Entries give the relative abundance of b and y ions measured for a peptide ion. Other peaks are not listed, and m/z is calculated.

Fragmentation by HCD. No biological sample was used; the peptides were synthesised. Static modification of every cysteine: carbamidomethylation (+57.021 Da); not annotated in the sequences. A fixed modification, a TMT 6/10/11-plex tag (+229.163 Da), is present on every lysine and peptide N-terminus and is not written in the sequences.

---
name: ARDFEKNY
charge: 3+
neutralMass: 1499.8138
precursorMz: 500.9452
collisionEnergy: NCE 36
mz_values: [182.081,229.158,286.671,296.124,301.207,360.206,424.727,572.335,603.356,653.382,782.425,848.446,929.493,1044.520]
intensity_values: [15,15,100,15,10,5,26,17,9,48,10,14,24,5]
ann: ["y1","b2++","b3++","y2","b1","b4++","b5++","b3","b6++","y3","y4","b5","y5","y6"]

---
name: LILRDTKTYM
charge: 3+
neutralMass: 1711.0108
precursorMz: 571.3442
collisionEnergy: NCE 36
mz_values: [150.058,313.122,343.254,363.265,420.779,456.338,471.303,569.422,628.847,685.389,700.456,771.427,840.550,872.475,941.598,987.502]
intensity_values: [23,41,56,35,83,100,7,61,12,56,5,28,10,33,7,22]
ann: ["y1","y2","b1","b4++","b5++","b2","b6++","b3","y8++","y9++","b8++","y4","b5","y5","b6","y6"]

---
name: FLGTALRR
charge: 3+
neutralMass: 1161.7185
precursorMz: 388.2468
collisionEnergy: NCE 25
mz_values: [175.119,222.656,258.174,308.698,331.220,337.209,377.239,393.751,444.304,490.323,494.811,515.341,547.344,648.392,673.410,719.429,832.513]
intensity_values: [100,7,18,12,8,29,59,23,14,28,88,10,73,36,8,26,14]
ann: ["y1","y3++","y4++","y5++","y2","y6++","b1","y7++","y3","b2","b7++","y4","b3","b4","y6","b5","b6"]